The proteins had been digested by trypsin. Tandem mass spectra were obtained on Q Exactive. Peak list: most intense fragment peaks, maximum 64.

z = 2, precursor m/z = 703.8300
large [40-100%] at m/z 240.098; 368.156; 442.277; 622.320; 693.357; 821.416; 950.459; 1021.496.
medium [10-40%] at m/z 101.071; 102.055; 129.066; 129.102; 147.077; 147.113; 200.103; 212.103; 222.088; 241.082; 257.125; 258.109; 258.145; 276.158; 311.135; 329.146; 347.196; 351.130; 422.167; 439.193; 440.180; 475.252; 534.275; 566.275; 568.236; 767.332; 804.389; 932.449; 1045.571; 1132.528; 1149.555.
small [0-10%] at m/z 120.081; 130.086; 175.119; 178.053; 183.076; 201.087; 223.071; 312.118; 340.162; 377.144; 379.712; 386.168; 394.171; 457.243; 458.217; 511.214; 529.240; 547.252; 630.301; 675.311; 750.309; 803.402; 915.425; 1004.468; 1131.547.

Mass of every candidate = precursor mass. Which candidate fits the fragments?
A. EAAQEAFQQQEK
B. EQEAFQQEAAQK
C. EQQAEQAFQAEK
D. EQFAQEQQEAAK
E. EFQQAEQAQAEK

EQQAEQAFQAEK, choice C.

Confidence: 99%
Interpreted peaks: 368.156 is b3-H2O, 240.098 is b2-H2O, 1021.496 is y9, 950.459 is y8, 693.357 is y6, 622.320 is y5, 821.416 is y7, 439.193 is b4-H2O, 347.196 is y3, 258.109 is b2, 101.071 is imm Q, 1149.555 is y10, 475.252 is y4, 804.389 is y7-NH3, 566.275 is y10-H2O++, 147.113 is y1, 329.146 is internal QAE, 1132.528 is y10-NH3, 257.125 is internal QQ, 276.158 is y2, 102.055 is a1, 311.135 is internal QAE-H2O, 932.449 is y8-H2O, 767.332 is b7-H2O, 440.180 is b4-NH3, 200.103 is internal QA, 568.236 is b5-H2O, 241.082 is b2-NH3, 129.102 is y1-H2O, 258.145 is y2-H2O, 386.168 is b3, 130.086 is y1-NH3, 1131.547 is y10-H2O, 630.301 is y11-H2O++, 183.076 is internal AE-H2O, 120.081 is imm F, 201.087 is internal AE, 457.243 is y4-H2O, 803.402 is y7-H2O, 1004.468 is y9-NH3